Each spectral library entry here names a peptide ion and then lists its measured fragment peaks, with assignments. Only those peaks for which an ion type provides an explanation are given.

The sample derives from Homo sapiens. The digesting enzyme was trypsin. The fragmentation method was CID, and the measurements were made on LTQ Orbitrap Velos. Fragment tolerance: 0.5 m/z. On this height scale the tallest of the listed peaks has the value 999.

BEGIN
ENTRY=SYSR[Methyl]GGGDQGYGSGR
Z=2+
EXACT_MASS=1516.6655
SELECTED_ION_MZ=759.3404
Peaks
223.17 21 a2
359.24 22 y4-17
376.32 32 y4
508.19 34 b4
539.38 20 y5
579.35 22 y6-17
596.33 72 y6
597.38 29 y6 iso1
706.44 109 y7-18
724.45 947 y7
725.44 272 y7 iso1
750.35 156 precursor-18^2
776.44 22 b8-18
794.43 999 b8
795.44 302 b8 iso1
821.49 23 y8-18
896.51 25 y9
922.49 40 b9
923.51 20 b9 iso1
953.50 53 y10
954.45 39 y10 iso1
979.51 33 b10
1010.49 226 y11
1011.50 103 y11 iso1
1142.56 68 b11
1143.51 41 b11 iso1
1199.59 26 b12
1343.66 28 b14
1344.68 24 b14 iso1
END
Certainty: confident

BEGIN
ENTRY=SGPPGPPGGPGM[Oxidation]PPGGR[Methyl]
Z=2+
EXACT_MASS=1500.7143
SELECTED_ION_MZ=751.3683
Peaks
497.31 233 y5
498.32 54 y5 iso1
553.92 185 y12^2
572.39 25 b7-18
590.34 43 b7
631.05 43 y14^2
647.52 78 b8
679.58 999 y15^2
686.47 33 b9-18
704.51 24 b9
798.48 59 y8
855.48 35 y9
987.58 39 b12-18
1005.57 149 b12
1006.56 61 b12 iso1
1009.57 40 y11
1010.61 18 y11 iso1
1106.59 51 y12
1107.62 35 y12 iso1
1260.61 32 y14
1261.65 20 y14 iso1
END
Certainty: fairly confident

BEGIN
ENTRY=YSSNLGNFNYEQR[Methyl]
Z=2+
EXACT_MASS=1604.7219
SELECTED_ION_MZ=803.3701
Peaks
317.37 88 y2
446.30 172 y3
447.40 39 y3 iso1
537.23 77 a5
547.24 52 b5-18
548.26 98 b5-17
565.27 148 b5
578.02 84 y9^2
605.38 39 b6-17
609.34 169 y4
610.45 36 y4 iso1
634.85 59 y10^2
678.52 266 y11^2
719.50 63 b7-17
721.88 41 y12^2
723.41 379 y5
724.41 111 y5 iso1
736.42 68 b7
794.61 82 precursor-18^2
866.47 94 b8-17
867.36 46 b8-17 iso1
870.49 277 y6
871.61 147 y6 iso1
980.54 60 b9-17
984.54 219 y7
985.52 99 y7 iso1
1024.59 85 y8-17
1041.55 999 y8
1042.52 515 y8 iso1
1143.51 56 b10-17
1154.51 135 y9
1155.56 59 y9 iso1
1268.71 36 y10
1289.64 50 b11
END
Certainty: confident

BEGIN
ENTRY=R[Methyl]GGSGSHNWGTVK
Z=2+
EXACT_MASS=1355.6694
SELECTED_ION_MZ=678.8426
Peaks
404.38 148 y4
556.42 418 b11^2 or y11-18^2
590.40 182 y5
635.42 147 b7-18
653.30 212 b7
669.75 999 precursor-18^2
767.47 229 b8
953.51 203 b9
954.70 104 b9 iso1
1010.60 97 b10
END
Certainty: fairly confident

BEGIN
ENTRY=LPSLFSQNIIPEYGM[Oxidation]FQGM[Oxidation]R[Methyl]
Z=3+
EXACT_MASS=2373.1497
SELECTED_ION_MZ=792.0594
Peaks
518.40 31 y8^2
521.32 23 y4
557.56 40 b10^2
631.56 999 y10^2
668.45 31 y5
688.10 49 y11^2
869.57 26 b8-18
872.61 49 y7
873.61 23 y7 iso1
887.64 77 b8
888.65 33 b8 iso1
1000.67 119 b9
1001.70 63 b9 iso1
1035.51 27 y8
1113.70 323 b10
1114.73 183 b10 iso1
1261.62 182 y10
1262.60 113 y10 iso1
END
Certainty: confident

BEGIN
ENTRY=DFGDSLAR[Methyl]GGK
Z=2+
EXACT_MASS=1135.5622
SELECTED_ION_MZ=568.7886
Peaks
235.22 114 a2
263.20 54 b2
431.28 57 y4
435.27 62 b4
437.95 252 y9^2
485.39 29 y5-17
502.39 135 y5
503.33 41 y5 iso1
511.43 999 y10^2
559.59 331 precursor-18^2
615.48 71 y6
635.31 27 b6
702.54 206 y7
703.52 62 y7 iso1
817.57 27 y8
874.63 105 y9
875.53 33 y9 iso1
876.55 35 b8
990.60 36 b10
END
Certainty: confident